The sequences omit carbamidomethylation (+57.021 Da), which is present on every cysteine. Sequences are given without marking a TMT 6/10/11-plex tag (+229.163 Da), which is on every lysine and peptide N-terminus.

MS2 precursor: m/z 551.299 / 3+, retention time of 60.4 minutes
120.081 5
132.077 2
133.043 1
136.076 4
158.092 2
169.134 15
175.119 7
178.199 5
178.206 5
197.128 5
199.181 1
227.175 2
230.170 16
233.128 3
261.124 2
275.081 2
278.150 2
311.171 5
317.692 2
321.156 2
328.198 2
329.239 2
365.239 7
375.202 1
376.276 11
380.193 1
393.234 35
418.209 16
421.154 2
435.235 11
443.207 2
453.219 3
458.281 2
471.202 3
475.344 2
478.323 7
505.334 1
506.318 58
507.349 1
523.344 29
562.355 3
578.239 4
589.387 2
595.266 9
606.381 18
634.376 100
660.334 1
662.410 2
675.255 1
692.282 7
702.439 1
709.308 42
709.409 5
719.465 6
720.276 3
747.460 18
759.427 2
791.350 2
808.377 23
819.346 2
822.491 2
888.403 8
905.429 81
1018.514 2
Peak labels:
m/z 634.38: b3
m/z 905.43: y7
m/z 506.32: b2
m/z 709.31: y5
m/z 393.23: b1
m/z 808.38: y6
m/z 747.46: b4
m/z 606.38: a3
m/z 230.17: intact tag
m/z 418.21: y3-NH3
m/z 169.13: internal PV-CO
m/z 435.24: y3
m/z 595.27: y4
m/z 888.40: y7-NH3
m/z 478.32: a2
m/z 175.12: y1
m/z 692.28: y5-NH3
m/z 365.24: a1
m/z 719.47: a4
m/z 197.13: internal PV
m/z 311.17: internal PVN
m/z 578.24: y4-NH3
m/z 136.08: imm. Y
m/z 233.13: internal PY-CO
m/z 453.22: y7++
m/z 471.20: internal PVNC
m/z 261.12: internal PY
m/z 321.16: y2-NH3
m/z 275.08: internal NC
m/z 791.35: y6-NH3
m/z 158.09: y1-NH3
m/z 1018.51: y8
m/z 421.15: internal CPY
m/z 133.04: imm. C(cam)
Peptide call: YLQIPVNCPYR 99%
Modifications: only the fixed ones | Explained intensity: 84% | Cleavage: one end was not made by the enzyme | Residues the ladder does not order: P9-Y10

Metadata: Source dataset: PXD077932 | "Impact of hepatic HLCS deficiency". Species of origin: Mus musculus. Conditions of this sample: run type: fraction series; material: liver; genotype: Hlcs floxed; time: 24 h fasted; tmt mix: eGFP-injected control and iCre-injected Hlcs liver knockout; fraction: 9. Proteins were proteolysed with trypsin. Fragmentation: HCD; instrument: Orbitrap Fusion Lumos.